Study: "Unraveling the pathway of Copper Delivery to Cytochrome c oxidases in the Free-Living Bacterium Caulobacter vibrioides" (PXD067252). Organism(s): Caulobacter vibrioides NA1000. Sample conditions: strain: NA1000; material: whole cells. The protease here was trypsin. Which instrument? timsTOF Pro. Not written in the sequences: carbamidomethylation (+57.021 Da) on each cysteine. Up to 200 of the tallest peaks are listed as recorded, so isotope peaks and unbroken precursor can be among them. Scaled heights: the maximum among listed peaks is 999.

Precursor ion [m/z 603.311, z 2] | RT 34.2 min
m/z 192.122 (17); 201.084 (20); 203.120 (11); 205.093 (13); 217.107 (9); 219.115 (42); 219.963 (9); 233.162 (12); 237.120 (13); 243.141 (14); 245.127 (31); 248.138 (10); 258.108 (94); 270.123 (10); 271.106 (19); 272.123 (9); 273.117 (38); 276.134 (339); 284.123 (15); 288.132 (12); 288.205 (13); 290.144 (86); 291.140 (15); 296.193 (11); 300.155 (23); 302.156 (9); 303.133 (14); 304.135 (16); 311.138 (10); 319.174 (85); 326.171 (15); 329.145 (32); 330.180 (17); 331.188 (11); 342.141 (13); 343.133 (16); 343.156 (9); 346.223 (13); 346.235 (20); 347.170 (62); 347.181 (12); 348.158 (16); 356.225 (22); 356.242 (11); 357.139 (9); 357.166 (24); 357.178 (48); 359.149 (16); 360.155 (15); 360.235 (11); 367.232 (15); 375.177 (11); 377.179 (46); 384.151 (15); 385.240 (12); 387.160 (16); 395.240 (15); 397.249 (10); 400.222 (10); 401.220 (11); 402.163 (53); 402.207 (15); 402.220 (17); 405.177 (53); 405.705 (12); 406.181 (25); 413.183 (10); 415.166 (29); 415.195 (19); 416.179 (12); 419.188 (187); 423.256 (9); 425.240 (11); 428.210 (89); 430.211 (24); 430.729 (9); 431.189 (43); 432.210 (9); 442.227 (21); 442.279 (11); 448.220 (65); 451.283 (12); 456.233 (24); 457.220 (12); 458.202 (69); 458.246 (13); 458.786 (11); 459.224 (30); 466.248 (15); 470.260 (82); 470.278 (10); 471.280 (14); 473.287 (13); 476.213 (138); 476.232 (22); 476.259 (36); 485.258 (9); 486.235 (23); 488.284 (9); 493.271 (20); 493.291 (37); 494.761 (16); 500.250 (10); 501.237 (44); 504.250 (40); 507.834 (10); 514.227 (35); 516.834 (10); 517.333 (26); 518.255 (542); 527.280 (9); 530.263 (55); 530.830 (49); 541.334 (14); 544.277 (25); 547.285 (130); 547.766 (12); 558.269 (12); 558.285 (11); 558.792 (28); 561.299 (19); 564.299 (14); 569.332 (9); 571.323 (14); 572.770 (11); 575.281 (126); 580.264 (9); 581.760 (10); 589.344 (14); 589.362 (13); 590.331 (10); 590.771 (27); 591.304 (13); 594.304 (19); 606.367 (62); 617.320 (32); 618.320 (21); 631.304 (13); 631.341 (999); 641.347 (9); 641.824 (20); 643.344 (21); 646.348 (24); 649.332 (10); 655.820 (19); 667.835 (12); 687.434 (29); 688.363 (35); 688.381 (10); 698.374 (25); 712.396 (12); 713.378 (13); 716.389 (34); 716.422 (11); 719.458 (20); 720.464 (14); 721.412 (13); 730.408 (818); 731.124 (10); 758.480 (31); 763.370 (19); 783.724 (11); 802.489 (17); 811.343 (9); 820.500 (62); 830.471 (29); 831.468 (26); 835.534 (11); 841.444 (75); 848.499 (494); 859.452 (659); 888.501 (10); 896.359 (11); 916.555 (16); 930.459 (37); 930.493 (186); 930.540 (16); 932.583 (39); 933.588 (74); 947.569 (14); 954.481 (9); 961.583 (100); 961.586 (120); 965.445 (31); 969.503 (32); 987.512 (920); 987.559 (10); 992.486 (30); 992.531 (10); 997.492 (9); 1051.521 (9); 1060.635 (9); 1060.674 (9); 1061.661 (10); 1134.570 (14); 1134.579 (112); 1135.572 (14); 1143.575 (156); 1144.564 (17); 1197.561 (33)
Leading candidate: AFGAEVIVEDR (99%)
Modified residues: none
Elemental formula: C53H84N14O18
Calculated monoisotopic mass: 1204.6088 Da
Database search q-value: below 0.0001
Protein's organism: Caulobacter vibrioides
Order not shown by the fragments: D10-R11
Matched peaks:
631.341	y5
987.512	y9
730.408	y6
859.452	y7
518.255	y4
276.134	b3
419.188	y3
930.493	y8
476.213	b5
547.285	a6
575.281	b6
1134.579	y10
258.108	int GAE
290.144	y2
319.174	a4
841.444	y7-18
458.202	b5-18
448.220	a5
347.170	b4
402.163	y3-17
405.177	int FGAE
357.178	int GAEV
219.115	b2
273.117	y2-17
688.363	b7
969.503	y9-18
558.792	y10-18^2
406.181	int FGAE M+1
300.155	int AEV
594.304	prec-18^2
713.378	y6-17
712.396	y6-18
248.138	a3
500.250	y4-18
485.258	y9-18^2